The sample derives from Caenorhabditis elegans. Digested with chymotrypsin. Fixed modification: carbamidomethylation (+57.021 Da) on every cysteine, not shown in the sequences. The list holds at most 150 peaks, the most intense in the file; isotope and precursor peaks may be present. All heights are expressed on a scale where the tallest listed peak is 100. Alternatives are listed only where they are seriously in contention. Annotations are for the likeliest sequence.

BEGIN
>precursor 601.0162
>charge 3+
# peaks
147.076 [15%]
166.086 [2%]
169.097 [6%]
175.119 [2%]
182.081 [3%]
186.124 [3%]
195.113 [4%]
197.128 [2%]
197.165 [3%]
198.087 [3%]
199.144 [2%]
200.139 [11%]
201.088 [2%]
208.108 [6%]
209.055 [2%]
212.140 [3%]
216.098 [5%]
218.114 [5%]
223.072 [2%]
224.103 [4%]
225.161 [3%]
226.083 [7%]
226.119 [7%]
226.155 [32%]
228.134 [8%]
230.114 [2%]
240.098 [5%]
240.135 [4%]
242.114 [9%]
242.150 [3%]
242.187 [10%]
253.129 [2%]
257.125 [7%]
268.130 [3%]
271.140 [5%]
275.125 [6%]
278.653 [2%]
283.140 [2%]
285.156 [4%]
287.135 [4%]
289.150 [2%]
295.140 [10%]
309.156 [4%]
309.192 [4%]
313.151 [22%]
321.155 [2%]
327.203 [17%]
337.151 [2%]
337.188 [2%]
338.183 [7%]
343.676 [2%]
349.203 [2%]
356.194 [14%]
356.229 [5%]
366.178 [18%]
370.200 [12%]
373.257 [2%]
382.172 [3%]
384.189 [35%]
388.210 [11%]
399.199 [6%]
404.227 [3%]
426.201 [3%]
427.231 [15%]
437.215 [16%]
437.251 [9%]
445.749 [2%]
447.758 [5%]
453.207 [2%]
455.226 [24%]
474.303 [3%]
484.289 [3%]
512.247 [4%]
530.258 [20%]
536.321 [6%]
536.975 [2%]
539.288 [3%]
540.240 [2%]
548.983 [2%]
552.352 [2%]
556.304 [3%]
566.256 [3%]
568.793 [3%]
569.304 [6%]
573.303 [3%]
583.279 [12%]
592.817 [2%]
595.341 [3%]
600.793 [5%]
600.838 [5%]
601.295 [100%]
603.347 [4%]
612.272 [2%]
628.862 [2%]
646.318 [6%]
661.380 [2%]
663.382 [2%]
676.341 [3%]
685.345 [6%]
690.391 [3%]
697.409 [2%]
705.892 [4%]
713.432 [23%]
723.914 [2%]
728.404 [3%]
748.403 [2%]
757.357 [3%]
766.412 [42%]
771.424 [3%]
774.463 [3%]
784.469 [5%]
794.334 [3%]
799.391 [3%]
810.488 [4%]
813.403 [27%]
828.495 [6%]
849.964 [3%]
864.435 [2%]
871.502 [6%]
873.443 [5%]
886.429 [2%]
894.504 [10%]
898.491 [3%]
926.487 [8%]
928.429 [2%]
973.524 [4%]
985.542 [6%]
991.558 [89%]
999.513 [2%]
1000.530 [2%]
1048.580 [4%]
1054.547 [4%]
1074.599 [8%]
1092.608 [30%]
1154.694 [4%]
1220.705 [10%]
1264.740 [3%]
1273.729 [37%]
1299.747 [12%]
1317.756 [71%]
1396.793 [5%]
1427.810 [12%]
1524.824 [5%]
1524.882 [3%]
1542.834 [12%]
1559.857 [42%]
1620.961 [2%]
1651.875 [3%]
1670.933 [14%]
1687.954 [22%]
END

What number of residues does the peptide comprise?
Peptide length = 15 residues.

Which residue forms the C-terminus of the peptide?
Tyrosine (Y)

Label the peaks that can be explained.
* 182.081 = y1 +Y
* 338.183 = y2 +R
* 437.251 = y3 +V
* 536.321 = y4 +V
* 766.412 = y6 +ET
* 894.504 = y7 +K
* 447.758 = y7++
* 991.558 = y8 +P
* 1092.608 = y9 +T
* 1220.705 = y10 +K
* 1317.756 = y11 +P
* 1559.857 = y13 +NQ
* 1687.954 = y14 +K
* 242.187 = b2 +IK
* 356.229 = b3 +N
* 484.289 = b4 +Q
* 810.488 = b7 +PKT
* 321.155 = y2-NH3
* 748.403 = y6-H2O
* 1074.599 = y9-H2O
* 1299.747 = y11-H2O
* 1427.810 = y12-H2O
* 1542.834 = y13-NH3
* 771.424 = y13-H2O++
* 1670.933 = y14-NH3
* 225.161 = b2-NH3
* 723.914 = b13-NH3++
* 595.341 = precursor-NH3+++
* 199.144 = internal VV
* 226.119 = internal QP
* 226.155 = internal PK
* 309.192 = internal PKT-H2O
* 327.203 = internal PKT
* 552.352 = internal PKTPK

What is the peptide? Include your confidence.
IKNQPKTPKETVVRY
Chance of being right: 99%
Alternative assignments: n/a

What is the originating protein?
UDP-glucuronosyltransferase (ugt-26, H2KYQ0), residues 454 to 468.

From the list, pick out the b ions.
b2, b3, b4 and b7.

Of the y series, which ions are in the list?
y1, y2, y3, y4, y6, y7, y8, y9, y10, y11, y13 and y14.